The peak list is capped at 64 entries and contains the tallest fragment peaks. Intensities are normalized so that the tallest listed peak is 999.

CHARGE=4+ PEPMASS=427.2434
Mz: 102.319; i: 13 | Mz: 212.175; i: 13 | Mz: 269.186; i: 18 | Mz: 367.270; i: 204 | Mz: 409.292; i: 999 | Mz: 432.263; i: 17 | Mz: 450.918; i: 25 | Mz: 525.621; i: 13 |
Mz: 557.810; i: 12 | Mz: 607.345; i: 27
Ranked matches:
- LELHVD[-18.0106]GPPPRPQLR (prob. 35%)
Assigned peaks:
607.345  y11^2+
450.918  y12^3+
432.263  y7^2+
557.810  y10^2+

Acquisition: This sample is of Homo sapiens origin. Enzyme used for proteolysis: trypsin. Instrument and fragmentation method: Q Exactive HF-X, HCD.